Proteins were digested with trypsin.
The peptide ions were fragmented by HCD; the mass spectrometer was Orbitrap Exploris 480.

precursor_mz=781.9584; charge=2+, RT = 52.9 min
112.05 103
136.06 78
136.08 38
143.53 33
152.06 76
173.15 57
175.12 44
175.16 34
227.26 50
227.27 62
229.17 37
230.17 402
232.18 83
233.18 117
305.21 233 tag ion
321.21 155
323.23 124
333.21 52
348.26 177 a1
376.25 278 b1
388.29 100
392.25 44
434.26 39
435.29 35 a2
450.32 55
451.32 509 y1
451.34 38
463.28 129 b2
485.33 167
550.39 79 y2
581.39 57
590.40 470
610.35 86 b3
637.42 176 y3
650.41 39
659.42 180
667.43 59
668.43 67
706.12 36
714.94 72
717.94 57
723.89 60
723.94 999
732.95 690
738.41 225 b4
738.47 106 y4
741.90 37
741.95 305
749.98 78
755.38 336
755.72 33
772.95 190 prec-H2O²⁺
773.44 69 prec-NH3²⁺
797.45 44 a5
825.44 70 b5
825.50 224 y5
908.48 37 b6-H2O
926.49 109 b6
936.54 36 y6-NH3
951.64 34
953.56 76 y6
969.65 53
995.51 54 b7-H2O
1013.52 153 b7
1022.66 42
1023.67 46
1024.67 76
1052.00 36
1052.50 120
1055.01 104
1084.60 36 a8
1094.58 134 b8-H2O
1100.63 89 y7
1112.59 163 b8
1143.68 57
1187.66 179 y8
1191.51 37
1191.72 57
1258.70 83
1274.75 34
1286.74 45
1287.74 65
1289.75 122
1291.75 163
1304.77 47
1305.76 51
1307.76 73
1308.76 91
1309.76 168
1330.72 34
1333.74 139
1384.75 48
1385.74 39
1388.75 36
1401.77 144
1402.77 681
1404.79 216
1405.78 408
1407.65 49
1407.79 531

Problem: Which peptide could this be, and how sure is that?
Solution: {"(tmtpro)-ASFQSTSVK(tmtpro)": 0.99}

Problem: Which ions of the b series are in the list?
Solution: b1, b2, b3, b4, b5, b6, b7 and b8.

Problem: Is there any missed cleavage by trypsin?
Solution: The peptide contains none.

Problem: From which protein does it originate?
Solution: LIM domain and actin-binding protein 1 (LIMA1, Q9UHB6), residues 595 to 603.